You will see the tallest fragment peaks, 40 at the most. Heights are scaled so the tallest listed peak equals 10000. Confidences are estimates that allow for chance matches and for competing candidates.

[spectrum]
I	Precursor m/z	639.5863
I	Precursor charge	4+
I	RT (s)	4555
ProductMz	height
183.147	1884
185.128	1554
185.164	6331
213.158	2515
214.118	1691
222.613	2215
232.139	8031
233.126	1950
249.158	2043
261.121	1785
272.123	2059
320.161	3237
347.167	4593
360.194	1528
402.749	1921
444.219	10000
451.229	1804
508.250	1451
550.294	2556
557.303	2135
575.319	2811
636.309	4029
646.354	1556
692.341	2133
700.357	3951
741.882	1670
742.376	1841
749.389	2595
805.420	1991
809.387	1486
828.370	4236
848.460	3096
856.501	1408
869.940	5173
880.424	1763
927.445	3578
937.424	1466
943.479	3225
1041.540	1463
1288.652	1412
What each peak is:
* 232.14 = y_2
* 347.17 = y_3
* 444.22 = y_4
* 222.61 = y_4²⁺
* 557.30 = y_5
* 185.13 = b_2
* 451.23 = b_4
* 508.25 = b_5
* 636.31 = b_6
* 700.36 = b_14²⁺
* 805.42 = b_16²⁺
* 869.94 = b_17²⁺
* 943.48 = b_18²⁺
Peptide candidates:
1) ALEHGQPAAGDRPVPLEFLLPN[Deamidated]GR, 0.98
Mass error: -5.1 ppm; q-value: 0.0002; Protein match: Putative Pytoene desaturase (NITMOv2_1425, A0A0K2GB88); Residues: 69-92; Protein's organism: Nitrospira moscoviensis; Observed mass: 2554.316 Da; Residues the ladder does not order: A1-L2, E3-H4, P7-V14, P15-L16, G23-R24

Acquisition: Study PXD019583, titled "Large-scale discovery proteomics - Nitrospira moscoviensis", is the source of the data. Sample species: Nitrospira moscoviensis. Sample conditions: run type: fraction series; strain: M-1; genome: NZ_CP011801.1; material: cells; medium: NOB mineral salts medium with nitrite; setting: membrane bioreactor, steady state; extract: soluble protein fraction, high pH reversed-phase fractionated; fraction: high pH fraction 6. Enzymatic digestion was performed using trypsin. Tandem mass spectra were obtained on Q Exactive.